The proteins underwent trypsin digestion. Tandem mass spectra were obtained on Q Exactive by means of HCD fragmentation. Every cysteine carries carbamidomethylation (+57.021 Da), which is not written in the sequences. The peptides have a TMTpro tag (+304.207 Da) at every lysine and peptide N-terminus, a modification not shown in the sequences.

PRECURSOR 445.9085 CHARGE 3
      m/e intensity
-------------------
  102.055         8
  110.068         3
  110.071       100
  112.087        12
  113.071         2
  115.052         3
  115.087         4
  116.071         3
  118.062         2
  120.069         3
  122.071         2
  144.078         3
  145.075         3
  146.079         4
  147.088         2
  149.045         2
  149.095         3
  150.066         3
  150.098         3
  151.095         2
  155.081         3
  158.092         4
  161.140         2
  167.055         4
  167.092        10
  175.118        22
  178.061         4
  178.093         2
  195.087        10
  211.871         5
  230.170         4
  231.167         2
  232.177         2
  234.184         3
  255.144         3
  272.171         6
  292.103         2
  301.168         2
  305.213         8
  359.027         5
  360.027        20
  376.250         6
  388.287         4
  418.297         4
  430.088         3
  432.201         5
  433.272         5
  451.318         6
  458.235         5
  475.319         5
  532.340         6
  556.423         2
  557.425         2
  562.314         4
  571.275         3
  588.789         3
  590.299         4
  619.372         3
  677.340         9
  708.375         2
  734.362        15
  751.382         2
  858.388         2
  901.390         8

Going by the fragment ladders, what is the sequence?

The uncharged mass of the precursor at m/z 445.9085 (3+) is 1334.704 Da.

The y ladder begins at 19.018 (water plus a proton) and is read from the C-terminus:
y1 175.118: +156.100 = R
y2 272.171: +97.053 = P
y3 432.201: +160.030 = C(+57.02)
Last y ion to MH+: 903.51 = a gap (residues unknown)

Series: b; read from: N-terminus; start: a proton (1.007):
b1 418.297: +417.290 = L/I with the terminal +304.21
b2 475.319: +57.022 = G
b3 532.340: +57.021 = G
b4 619.372: +87.032 = S

The complement of y 432.201 lies 285.15 from b 619.372: a gap, perhaps E + R, or V + W

These singly charged ions give only part of the sequence: LGGS{285.15}CPR. Mass does not tell L from I, so L stands for either.

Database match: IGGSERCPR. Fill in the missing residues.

ER accounts for the 285.15 gap (calc. 285.144).
Calculated mass 1334.705 Da; observed 1334.704 Da.

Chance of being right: 0.99
Peak labels: Imm-E = 102.055 | Imm-R-NH3 = 112.087 | y1-NH3 = 158.092 | y1 = 175.118 | y2-NH3 = 255.144 | y2 = 272.171 | tag ion = 305.213 | b1 = 418.297 | y3 = 432.201 | b2 = 475.319 | b3 = 532.340 | y4-NH3 = 571.275 | b4 = 619.372 | y8-NH3 = 901.390